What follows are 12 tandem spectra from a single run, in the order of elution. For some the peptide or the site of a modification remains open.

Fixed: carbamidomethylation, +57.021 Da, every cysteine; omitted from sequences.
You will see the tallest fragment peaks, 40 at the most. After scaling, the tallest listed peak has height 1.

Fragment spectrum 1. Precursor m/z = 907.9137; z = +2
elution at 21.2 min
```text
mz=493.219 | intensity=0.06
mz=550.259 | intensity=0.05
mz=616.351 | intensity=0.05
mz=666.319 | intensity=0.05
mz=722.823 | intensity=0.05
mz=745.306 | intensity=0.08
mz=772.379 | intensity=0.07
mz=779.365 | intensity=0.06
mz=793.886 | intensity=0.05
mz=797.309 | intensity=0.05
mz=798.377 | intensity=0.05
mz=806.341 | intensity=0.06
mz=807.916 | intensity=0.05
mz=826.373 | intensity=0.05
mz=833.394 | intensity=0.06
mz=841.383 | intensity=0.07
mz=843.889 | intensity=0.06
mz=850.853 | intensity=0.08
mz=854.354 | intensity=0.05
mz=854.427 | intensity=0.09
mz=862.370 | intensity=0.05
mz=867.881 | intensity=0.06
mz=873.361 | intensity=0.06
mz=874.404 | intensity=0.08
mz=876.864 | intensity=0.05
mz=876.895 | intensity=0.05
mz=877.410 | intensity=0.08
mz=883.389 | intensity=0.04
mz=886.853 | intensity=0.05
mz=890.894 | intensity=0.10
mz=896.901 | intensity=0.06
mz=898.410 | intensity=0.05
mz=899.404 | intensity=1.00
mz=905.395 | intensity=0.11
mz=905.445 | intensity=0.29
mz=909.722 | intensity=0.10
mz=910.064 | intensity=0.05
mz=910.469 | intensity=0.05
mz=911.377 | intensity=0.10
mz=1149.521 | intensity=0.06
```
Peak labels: 493.22 -> y4; 745.31 -> y6; 873.36 -> y7; 1149.52 -> y9; 722.82 -> y12^2+; 779.37 -> y13^2+; 843.89 -> y14^2+; 666.32 -> b6; 899.40 -> p-NH3^2+
ID: QELSHALYQHDSACR 0.99
Modifications: only the fixed ones; Mass error: -2.1 ppm; Cleavages seen: 7 of 14

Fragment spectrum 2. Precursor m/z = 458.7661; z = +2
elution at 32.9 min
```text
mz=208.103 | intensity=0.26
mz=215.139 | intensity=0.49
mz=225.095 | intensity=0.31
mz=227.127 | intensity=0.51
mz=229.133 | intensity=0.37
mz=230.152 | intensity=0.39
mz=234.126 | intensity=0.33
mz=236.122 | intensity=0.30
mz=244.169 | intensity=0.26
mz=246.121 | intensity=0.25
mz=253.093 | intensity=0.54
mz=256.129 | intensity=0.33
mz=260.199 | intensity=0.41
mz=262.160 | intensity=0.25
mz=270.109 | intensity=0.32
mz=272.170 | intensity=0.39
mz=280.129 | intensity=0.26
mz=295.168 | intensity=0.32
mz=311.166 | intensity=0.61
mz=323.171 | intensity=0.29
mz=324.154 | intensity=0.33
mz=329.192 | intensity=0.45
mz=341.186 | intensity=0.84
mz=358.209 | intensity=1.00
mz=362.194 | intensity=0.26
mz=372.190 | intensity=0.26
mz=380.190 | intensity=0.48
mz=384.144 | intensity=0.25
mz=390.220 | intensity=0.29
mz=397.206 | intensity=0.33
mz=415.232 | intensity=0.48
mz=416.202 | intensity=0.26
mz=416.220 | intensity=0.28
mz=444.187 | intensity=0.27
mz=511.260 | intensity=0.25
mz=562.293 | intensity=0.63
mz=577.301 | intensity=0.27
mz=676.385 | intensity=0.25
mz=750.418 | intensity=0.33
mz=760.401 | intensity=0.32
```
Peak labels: 358.21 -> y3; 415.23 -> y4; 562.29 -> y5; 341.19 -> y3-NH3
ID: IQIFGPNK 0.40; else LQIFGPNK 0.15

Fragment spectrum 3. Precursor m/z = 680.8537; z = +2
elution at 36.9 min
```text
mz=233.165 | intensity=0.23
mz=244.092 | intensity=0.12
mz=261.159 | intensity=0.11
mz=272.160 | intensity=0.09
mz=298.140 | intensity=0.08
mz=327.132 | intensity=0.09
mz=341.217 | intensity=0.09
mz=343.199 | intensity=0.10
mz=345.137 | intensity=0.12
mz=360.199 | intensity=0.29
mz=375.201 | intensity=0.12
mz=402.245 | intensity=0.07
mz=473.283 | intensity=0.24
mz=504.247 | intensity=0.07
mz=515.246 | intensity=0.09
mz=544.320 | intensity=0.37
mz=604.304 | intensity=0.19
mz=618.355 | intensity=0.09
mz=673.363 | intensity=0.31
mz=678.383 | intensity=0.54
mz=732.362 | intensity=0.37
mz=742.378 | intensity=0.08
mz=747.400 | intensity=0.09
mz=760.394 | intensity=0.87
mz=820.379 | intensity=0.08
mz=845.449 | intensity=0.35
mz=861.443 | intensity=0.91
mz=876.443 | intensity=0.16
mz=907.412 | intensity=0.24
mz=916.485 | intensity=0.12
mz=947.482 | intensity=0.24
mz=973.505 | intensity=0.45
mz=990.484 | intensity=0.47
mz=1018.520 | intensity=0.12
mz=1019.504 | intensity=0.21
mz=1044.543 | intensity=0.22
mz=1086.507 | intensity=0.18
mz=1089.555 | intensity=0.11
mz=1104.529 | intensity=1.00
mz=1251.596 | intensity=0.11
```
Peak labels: 618.36 -> y6; 747.40 -> y7; 876.44 -> y8; 947.48 -> y9; 1018.52 -> y10; 1089.56 -> y11; 272.16 -> b3; 343.20 -> b4
ID: SALAAAEETAISAR 0.90
Modifications: none; Mass error: -4.8 ppm; Cleavages seen: 6 of 13

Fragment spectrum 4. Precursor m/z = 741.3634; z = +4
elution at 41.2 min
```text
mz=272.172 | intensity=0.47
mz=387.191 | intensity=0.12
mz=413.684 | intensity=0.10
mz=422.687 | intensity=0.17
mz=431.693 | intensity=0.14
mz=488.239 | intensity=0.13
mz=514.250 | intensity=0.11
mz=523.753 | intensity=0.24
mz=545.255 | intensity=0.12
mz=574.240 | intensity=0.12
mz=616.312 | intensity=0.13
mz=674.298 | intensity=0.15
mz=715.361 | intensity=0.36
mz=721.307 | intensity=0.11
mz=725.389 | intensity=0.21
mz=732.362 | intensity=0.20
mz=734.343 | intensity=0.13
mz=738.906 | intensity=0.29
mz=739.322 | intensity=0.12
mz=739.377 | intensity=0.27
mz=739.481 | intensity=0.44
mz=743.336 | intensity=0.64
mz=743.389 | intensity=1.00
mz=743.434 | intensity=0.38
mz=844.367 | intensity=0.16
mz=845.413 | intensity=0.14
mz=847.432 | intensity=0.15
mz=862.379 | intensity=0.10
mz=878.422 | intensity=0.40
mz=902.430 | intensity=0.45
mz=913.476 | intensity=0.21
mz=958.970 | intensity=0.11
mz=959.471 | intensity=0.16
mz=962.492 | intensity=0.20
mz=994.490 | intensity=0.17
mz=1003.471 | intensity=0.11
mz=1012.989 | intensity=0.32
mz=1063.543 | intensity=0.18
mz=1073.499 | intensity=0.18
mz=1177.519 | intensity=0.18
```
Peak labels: 1073.50 -> y10; 902.43 -> y17^2+; 958.97 -> y18^2+; 994.49 -> y19^2+; 674.30 -> b6; 862.38 -> b8; 431.69 -> b8^2+; 488.24 -> b9^2+; 523.75 -> b10^2+; 844.37 -> b8-H2O; 422.69 -> b8-H2O^2+; 959.47 -> y18^2+ M+1
ID: HHQDGVTSLALSNDSTLLASGSIDHCVK 0.60

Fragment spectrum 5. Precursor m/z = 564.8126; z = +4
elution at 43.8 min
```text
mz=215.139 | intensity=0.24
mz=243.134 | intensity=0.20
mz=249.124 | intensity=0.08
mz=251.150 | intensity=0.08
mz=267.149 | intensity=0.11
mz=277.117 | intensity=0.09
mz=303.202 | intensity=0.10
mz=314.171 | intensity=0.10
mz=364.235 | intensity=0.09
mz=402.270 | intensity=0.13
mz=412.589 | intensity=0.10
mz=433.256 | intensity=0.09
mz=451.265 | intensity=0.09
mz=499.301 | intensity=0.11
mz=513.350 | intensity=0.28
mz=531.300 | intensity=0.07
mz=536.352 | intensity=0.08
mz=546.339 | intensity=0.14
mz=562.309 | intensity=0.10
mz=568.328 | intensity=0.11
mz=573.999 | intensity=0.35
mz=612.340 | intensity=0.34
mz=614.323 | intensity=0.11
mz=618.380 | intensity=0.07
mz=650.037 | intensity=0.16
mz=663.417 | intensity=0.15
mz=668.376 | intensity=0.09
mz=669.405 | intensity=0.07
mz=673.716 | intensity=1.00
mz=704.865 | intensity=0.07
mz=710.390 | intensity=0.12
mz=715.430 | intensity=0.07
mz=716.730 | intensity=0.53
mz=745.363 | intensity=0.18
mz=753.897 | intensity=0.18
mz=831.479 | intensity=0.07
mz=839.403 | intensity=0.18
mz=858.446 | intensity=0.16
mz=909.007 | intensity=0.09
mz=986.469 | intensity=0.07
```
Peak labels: 303.20 -> y3; 402.27 -> y4; 251.15 -> b2; 364.24 -> b3; 451.27 -> b4; 663.42 -> b6; 433.26 -> b4-H2O; 546.34 -> b5-H2O
ID: IHLSLVANPSHLEAADSVVVGK 0.90
Modifications: none; Mass error: -2.7 ppm; Cleavages seen: 6 of 21

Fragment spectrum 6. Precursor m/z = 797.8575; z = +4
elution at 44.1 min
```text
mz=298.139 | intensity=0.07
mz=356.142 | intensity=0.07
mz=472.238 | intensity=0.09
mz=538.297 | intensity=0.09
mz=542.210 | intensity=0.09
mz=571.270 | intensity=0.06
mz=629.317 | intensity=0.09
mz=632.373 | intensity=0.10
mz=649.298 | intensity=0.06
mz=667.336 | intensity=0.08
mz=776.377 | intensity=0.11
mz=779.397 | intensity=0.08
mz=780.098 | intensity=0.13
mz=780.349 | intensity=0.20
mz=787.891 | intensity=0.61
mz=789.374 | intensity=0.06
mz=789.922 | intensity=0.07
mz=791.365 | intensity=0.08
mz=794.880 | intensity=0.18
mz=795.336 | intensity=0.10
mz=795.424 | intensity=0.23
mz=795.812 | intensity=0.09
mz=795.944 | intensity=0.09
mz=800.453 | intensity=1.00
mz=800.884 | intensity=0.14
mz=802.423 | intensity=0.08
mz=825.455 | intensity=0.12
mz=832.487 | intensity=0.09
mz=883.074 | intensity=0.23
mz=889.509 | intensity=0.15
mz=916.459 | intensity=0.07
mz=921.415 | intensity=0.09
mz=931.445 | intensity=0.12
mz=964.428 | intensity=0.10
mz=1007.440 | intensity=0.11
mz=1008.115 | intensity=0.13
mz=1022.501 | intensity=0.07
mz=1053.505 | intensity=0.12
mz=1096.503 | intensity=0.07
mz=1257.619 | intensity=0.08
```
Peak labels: 632.37 -> y5; 832.49 -> y7; 889.51 -> y8; 538.30 -> y9^2+; 667.34 -> y11^2+; 789.37 -> y13^2+; 883.07 -> y22^3+; 921.42 -> y23^3+; 964.43 -> y24^3+; 1007.44 -> y25^3+; 780.10 -> y26^4+; 298.14 -> b3; 542.21 -> b5; 356.14 -> internal-PEE; 780.35 -> y26^4+ M+1
ID: APEEDPVQEKEEDDEDEEWGSLESLRK 0.90
Modifications: none; Mass error: +1.8 ppm; Cleavages seen: 11 of 26

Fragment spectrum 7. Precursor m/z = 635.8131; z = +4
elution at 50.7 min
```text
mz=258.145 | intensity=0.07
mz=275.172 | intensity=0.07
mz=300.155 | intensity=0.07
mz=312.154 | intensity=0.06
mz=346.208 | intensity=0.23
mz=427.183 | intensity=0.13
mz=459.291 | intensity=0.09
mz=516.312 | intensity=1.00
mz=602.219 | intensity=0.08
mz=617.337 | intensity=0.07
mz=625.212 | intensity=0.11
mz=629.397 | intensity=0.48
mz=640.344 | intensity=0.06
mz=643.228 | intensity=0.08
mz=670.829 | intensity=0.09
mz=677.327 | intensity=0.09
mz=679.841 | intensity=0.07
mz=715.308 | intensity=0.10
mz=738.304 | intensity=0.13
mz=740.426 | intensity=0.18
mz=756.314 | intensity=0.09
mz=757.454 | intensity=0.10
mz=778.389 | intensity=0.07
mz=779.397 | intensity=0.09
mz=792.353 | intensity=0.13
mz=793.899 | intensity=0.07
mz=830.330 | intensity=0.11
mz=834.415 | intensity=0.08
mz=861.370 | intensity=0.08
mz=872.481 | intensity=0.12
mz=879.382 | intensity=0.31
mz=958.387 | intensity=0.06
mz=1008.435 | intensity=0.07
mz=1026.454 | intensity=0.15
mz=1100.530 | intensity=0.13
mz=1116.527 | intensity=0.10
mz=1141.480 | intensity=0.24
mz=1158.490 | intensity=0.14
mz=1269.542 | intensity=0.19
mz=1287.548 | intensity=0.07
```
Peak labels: 275.17 -> y2; 1116.53 -> y9; 779.40 -> y13^2+; 643.23 -> b7; 756.31 -> b8; 258.15 -> y2-NH3; 670.83 -> y11-NH3^2+; 834.42 -> y14-H2O^2+; 738.30 -> b8-H2O
ID: NPDDGGSIVQSLQISTMFTHHQK 0.60

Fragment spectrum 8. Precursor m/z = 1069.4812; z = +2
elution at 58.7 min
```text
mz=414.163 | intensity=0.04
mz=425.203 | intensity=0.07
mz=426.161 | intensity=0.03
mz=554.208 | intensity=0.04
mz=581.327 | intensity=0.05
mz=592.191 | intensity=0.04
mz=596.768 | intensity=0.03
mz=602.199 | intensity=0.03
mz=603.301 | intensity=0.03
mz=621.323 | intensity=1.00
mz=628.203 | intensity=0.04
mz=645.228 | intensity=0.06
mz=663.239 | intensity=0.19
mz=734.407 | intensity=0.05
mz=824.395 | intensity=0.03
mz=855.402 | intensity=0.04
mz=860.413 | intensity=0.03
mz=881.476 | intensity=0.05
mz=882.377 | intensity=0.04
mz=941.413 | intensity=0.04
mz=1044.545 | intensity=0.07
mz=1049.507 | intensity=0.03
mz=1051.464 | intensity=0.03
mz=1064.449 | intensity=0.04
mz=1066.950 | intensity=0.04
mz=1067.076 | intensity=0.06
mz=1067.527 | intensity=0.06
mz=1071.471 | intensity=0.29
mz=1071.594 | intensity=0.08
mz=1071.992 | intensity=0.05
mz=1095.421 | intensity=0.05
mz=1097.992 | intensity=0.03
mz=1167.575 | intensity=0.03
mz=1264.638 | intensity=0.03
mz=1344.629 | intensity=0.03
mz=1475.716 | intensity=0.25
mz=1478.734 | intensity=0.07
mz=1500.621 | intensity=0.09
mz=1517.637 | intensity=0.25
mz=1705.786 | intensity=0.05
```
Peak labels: 425.20 -> y3; 621.32 -> y5; 734.41 -> y6; 881.48 -> y7; 1044.55 -> y8; 1475.72 -> y12; 663.24 -> b6; 1517.64 -> b13; 414.16 -> b4-H2O; 645.23 -> b6-H2O; 1500.62 -> b13-NH3
ID: DSTQCAPNGYYFIPVYDK 0.90
Modifications: only the fixed ones; Mass error: +0.7 ppm; Cleavages seen: 6 of 17

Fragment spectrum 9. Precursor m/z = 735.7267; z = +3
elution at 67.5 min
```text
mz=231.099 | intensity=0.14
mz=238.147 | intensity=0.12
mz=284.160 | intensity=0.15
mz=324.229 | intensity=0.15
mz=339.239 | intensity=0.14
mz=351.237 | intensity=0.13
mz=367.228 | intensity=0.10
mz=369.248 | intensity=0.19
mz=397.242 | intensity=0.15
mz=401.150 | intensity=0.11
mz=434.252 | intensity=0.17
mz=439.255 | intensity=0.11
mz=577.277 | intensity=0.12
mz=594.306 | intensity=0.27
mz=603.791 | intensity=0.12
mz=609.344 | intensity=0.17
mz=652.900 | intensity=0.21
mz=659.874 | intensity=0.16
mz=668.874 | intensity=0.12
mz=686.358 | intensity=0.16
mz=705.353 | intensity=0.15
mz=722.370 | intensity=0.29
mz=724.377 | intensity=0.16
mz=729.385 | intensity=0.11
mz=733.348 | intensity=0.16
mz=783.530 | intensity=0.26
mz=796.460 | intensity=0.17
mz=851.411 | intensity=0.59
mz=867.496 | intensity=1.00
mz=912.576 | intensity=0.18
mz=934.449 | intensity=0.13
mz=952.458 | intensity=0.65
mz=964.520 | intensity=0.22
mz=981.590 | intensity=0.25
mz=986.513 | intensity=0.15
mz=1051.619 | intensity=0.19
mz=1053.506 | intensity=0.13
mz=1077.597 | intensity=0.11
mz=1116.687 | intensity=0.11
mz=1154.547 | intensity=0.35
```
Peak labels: 594.31 -> y6; 722.37 -> y7; 851.41 -> y8; 952.46 -> y9; 1053.51 -> y10; 1154.55 -> y11; 705.35 -> y14^2+; 324.23 -> b3; 796.46 -> b7; 867.50 -> b8; 1051.62 -> b10; 577.28 -> y6-NH3; 934.45 -> y9-H2O; 231.10 -> internal-TE; 439.26 -> internal-PLLD
ID: IPLLDPFAIATTTEQSSSSVK 0.90
Modifications: none; Mass error: +0.3 ppm; Cleavages seen: 9 of 20

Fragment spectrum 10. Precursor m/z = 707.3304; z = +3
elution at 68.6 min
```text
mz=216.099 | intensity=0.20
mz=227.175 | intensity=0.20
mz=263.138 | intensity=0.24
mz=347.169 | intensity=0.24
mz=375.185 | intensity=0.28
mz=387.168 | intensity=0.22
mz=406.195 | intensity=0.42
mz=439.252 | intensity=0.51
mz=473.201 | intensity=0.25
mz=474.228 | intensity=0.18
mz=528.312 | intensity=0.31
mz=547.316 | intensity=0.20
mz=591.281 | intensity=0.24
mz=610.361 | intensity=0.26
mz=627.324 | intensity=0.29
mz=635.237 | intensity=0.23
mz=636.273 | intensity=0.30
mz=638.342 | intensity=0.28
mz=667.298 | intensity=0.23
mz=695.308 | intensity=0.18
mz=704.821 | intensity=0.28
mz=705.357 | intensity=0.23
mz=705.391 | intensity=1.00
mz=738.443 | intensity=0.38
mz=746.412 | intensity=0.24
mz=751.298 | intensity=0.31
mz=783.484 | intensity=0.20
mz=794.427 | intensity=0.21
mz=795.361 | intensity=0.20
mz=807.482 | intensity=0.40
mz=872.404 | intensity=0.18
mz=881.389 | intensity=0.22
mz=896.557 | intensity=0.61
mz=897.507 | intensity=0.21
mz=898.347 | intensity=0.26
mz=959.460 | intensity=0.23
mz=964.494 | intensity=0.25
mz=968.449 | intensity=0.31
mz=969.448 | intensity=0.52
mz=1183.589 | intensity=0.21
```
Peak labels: 627.32 -> y5; 968.45 -> y8; 216.10 -> b2; 591.28 -> b5
ID: SQFLDVFNNSPDETGFFR 0.60

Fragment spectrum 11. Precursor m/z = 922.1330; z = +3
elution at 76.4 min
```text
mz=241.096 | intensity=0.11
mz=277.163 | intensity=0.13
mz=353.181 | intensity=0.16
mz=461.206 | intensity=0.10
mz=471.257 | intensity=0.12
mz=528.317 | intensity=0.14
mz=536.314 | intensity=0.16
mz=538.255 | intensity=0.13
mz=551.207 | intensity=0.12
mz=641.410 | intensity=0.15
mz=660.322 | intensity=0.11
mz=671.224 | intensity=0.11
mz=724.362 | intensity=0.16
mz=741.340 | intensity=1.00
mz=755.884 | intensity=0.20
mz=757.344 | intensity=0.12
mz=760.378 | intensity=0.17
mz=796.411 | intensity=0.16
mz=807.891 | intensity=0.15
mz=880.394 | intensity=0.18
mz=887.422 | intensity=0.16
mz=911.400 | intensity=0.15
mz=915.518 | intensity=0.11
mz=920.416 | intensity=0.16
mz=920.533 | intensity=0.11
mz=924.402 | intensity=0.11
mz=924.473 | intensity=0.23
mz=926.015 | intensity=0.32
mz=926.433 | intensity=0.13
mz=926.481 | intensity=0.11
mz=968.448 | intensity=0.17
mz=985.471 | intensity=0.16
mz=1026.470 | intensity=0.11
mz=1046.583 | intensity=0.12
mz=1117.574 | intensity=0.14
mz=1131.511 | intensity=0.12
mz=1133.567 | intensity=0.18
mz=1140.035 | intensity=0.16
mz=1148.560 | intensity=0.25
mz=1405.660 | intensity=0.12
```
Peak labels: 724.36 -> y6; 887.42 -> y7; 1133.57 -> y9; 760.38 -> b7; 1405.66 -> b16
ID: WFAGNLASGGAAGASSLLFVYSLDYAR 0.60

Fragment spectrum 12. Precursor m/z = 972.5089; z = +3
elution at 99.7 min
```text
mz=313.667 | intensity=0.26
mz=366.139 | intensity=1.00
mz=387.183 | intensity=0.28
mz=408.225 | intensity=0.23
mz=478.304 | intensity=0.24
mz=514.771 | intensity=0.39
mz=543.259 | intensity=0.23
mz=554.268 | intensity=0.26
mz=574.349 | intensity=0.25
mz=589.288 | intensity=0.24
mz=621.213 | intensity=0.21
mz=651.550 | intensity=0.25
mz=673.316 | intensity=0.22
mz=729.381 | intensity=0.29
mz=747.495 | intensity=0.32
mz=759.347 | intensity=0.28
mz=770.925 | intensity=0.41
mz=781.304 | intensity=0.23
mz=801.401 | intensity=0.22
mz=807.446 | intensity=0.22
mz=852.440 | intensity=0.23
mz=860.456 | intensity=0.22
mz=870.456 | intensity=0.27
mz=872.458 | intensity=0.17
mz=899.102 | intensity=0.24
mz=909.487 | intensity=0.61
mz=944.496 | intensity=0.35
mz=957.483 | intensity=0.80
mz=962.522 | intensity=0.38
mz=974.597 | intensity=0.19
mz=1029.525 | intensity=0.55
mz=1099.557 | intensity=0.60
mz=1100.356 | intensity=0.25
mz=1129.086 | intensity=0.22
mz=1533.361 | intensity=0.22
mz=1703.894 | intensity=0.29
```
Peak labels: 478.30 -> y4; 870.46 -> y7; 957.48 -> y8; 514.77 -> y9^2+; 1099.56 -> y10; 1703.89 -> b16
ID: EFPGITITSVESTLDLLAASNMFFIAK 0.60

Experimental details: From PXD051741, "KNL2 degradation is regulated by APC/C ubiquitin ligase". The sample under study is from Arabidopsis thaliana. Recorded for this sample: extract: IgG bead affinity purification, in-gel tryptic digest. Proteolysis was carried out with trypsin. Analysis was carried out on maXis.